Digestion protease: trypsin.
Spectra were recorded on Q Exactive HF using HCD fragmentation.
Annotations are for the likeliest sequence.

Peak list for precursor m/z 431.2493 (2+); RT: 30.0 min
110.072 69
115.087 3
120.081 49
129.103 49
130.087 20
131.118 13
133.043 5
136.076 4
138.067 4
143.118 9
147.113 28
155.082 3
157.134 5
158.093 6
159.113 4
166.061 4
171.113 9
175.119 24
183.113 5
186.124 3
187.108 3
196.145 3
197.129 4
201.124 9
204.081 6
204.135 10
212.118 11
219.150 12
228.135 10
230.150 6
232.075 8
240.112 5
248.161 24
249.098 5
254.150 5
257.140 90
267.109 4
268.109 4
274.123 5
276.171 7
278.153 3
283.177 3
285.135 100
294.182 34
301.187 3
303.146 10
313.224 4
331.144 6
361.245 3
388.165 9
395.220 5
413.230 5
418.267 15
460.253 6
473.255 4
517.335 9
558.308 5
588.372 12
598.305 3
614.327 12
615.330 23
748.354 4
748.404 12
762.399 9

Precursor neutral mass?
By the relation M = (m/z − 1.00728) × 2, M is 860.484 Da.

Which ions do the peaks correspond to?
147.11 is y1+; 248.16 is y2+; 361.25 is y3+; 418.27 is y4+; 517.34 is y5+; 588.37 is y6+; 748.40 is y7+; 274.12 is b2+; 129.10 is y1-H2O+; 130.09 is y1-NH3+; 230.15 is y2-H2O+; 201.12 is y4-NH3++; 133.04 is immonium C(cam)

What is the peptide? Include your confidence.
IC(+57.02)AVGITK - confident

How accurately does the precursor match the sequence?
Error in ppm: +5.9 (calculated m/z 431.2468).

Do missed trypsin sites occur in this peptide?
There are none.

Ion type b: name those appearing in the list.
b2.

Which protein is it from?
Exportin-2 (Cse1l, Q9ERK4), residues 841 to 848.